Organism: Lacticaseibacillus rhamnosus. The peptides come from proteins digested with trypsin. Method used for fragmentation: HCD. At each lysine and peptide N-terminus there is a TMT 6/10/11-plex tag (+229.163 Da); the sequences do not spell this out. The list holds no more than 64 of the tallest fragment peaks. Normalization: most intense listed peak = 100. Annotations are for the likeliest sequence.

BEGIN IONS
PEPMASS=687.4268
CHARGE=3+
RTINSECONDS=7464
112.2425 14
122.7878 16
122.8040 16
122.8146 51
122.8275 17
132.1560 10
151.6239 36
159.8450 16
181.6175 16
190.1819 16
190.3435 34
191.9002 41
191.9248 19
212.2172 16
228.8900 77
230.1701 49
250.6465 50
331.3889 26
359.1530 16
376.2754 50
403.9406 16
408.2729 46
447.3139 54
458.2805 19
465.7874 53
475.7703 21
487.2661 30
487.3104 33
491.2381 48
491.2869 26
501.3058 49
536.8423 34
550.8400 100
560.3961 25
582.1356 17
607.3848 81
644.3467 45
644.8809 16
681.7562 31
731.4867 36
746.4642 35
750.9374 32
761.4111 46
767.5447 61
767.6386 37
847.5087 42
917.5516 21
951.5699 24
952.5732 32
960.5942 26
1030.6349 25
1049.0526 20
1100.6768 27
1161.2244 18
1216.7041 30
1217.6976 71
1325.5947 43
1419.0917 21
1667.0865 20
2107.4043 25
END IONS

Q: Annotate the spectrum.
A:
230.1701	whole tag
376.2754	y(1)
408.2729	b(3)^2
447.3139	y(2)
465.7874	b(4)^2
501.3058	b(5)^2
550.8400	b(6)^2
560.3961	y(3)
607.3848	b(7)^2
746.4642	y(5)
750.9374	b(10)^2
847.5087	y(6)
960.5942	y(7)
1030.6349	precursor^2
1100.6768	b(6)

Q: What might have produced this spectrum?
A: KLDDAVLTGEIAK
Est. probability: 0.99

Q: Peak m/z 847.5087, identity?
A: m/z 847.5087 is assigned as y(6), that is, the last 6 residues (TGEIAK), charge 1+.

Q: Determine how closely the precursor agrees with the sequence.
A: Calculated m/z: 687.4239; error: +4.3 ppm.